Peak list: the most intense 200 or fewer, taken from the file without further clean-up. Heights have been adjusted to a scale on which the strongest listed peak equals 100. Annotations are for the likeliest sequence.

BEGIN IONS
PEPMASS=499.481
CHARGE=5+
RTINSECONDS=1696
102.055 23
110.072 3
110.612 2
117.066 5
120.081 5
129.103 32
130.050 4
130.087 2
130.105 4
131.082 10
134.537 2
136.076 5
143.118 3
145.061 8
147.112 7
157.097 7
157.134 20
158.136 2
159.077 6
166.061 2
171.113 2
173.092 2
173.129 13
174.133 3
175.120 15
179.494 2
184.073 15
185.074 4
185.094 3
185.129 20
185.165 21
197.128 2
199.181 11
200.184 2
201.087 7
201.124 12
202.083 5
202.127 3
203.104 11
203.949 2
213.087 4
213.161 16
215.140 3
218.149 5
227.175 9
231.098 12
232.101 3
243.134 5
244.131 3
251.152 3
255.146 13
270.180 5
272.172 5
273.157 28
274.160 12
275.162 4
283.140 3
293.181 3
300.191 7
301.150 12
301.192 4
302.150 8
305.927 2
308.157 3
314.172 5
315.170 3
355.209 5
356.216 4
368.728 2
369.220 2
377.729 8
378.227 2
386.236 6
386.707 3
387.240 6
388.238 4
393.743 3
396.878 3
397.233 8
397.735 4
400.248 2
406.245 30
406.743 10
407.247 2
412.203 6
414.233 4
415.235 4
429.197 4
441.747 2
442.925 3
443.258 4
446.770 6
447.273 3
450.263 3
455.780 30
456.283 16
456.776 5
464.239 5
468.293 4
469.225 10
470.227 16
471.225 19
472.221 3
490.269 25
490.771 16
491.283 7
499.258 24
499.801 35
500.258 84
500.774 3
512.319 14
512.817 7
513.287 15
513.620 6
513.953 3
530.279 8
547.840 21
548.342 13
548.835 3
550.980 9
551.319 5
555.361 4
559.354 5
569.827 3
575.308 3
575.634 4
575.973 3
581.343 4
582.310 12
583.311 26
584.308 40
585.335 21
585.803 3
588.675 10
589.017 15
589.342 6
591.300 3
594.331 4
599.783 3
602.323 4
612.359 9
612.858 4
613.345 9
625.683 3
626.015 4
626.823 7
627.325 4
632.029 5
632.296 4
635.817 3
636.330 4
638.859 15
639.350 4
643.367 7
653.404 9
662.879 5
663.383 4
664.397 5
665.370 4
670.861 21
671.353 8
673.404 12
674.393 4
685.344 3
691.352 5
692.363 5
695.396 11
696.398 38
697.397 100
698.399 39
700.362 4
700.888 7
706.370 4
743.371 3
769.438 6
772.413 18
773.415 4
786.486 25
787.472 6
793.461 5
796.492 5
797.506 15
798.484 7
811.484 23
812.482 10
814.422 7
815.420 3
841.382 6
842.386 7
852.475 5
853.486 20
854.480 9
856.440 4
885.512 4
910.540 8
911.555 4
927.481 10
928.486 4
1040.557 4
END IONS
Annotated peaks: immonium E at 102.055, immonium H at 110.072, y1-H2O at 129.103, y1-NH3 at 130.087, y1-H2O isotope at 130.105, y1 at 147.112, a2 at 157.134, a2 isotope at 158.136, b2 at 185.129, y2-NH3 at 201.124, y2-NH3 isotope at 202.127, y2 at 218.149, internal LVG at 270.180, b3 at 314.172, y3 at 355.209, internal LEL at 356.216, y7-H2O(2+) at 368.728, y7-NH3(2+) at 369.220, y7(2+) at 377.729, y8-H2O(2+) at 397.233, y8-H2O(2+) isotope at 397.735, y8(2+) at 406.245, y8(2+) isotope at 406.743, y8(2+) 2nd isotope at 407.247, b4 at 429.197, y9-H2O(2+) at 446.770, y9-H2O(2+) isotope at 447.273, y9(2+) at 455.780, y9(2+) isotope at 456.283, b8(2+) at 464.239, y4 at 468.293, y10(2+) at 512.319, y10(2+) isotope at 512.817, y11(2+) at 547.840, y11(2+) isotope at 548.342, y12(2+) at 612.359, y12(2+) isotope at 612.858, b11-H2O(2+) at 626.823, b11-H2O(2+) isotope at 627.325, y6 at 653.404, y13(2+) at 662.879, y13(2+) isotope at 663.383, b6 at 685.344, b12-H2O(2+) at 691.352, b12(2+) at 700.362, y8-H2O at 793.461, y8 at 811.484, y8 isotope at 812.482, y9 at 910.540, b8 at 927.481, b8 isotope at 928.486, b9 at 1040.557
Possible peptides:
1) LAEDQKLELETEALVGTGKIHAK [firm, 99%]
Theoretical neutral mass: 2492.3486 Da
Share of listed intensity explained: 26%
Backbone bonds with an ion: 18 of 22
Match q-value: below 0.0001
Protein: DNA-directed RNA polymerase subunit Rpo3 (rpoD, Q6LXM8)
Location: 99-121
Taxon: Methanococcus maripaludis
Neutral mass: 2492.369 Da
Order not fixed by the main ion series: L1-A2, Q5-K6, L7-E8, G18-K19
Likely interfering peptide: GSGVLLYMR, charge 2, m/z 498.28; its peaks: b2 at 145.061, y1 at 175.120, b3 at 202.083, b4 at 301.150, b5 at 414.233, y3 at 469.225, y4 at 582.310, y5 at 695.396

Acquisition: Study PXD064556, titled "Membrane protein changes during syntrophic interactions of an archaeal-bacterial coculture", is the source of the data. Species listed for the study: Nitratidesulfovibrio vulgaris str. Hildenborough and Methanococcus maripaludis S2. Conditions of this sample: material: whole cells; medium: CCMA medium, anaerobic, 37 °C; time: stationary phase. Enzyme: trypsin. Instrument: Orbitrap Exploris 480, HCD.